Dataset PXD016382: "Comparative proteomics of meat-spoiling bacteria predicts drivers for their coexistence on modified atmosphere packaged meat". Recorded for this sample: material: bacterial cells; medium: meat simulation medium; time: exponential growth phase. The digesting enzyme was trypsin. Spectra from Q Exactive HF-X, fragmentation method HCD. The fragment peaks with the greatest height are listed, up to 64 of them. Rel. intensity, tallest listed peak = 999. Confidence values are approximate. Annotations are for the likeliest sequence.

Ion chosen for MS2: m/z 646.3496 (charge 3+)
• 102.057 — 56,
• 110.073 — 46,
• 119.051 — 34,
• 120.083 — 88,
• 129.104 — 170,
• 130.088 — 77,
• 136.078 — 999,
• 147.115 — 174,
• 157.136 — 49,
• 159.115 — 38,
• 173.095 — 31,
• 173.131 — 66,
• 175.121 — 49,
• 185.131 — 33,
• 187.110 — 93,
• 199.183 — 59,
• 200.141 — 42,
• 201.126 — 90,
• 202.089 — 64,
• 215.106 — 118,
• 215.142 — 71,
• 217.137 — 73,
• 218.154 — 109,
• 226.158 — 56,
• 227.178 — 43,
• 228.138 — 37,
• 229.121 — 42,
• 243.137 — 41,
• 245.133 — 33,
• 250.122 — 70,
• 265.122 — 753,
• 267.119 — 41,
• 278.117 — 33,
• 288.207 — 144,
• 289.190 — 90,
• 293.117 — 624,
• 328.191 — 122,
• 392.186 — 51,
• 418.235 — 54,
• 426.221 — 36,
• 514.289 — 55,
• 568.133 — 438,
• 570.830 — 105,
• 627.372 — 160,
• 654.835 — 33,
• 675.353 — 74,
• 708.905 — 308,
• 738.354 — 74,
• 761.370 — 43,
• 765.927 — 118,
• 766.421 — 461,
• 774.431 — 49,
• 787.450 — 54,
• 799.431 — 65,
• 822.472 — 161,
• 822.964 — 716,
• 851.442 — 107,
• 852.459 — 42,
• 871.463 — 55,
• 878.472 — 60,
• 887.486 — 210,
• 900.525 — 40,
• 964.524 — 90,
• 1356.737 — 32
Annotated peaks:
m/z 147.115: y1
m/z 218.154: y2
m/z 289.190: y3
m/z 418.235: y4
m/z 871.463: y8
m/z 514.289: y9^2
m/z 570.830: y10^2
m/z 627.372: y11^2
m/z 708.905: y12^2
m/z 766.421: y13^2
m/z 822.964: y14^2
m/z 887.486: y15^2
m/z 293.117: b2
m/z 129.104: y1-H2O
m/z 130.088: y1-NH3
m/z 200.141: y2-H2O
m/z 201.126: y2-NH3
m/z 878.472: y15-H2O^2
m/z 851.442: b14-H2O^2
m/z 265.122: a2
m/z 199.183: internal II-CO
m/z 215.142: internal EI-CO
m/z 227.178: internal II
m/z 228.138: internal NI
m/z 229.121: internal IN(deam)
m/z 243.137: internal EI
m/z 392.186: internal IN(deam)Y
m/z 102.057: imm(E)
m/z 136.078: imm(Y)
Candidate: YEIN(deam)YIIRPNIEEAAK [near certain]
Calculated mass: 1935.9942 Da; Error: +16.9 ppm; Intensity explained: 69%; Cleavages seen: 12 of 15; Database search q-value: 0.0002; Organism: Carnobacterium maltaromaticum; Neutral mass: 1936.027 Da; Order not shown by the fragments: P9-E12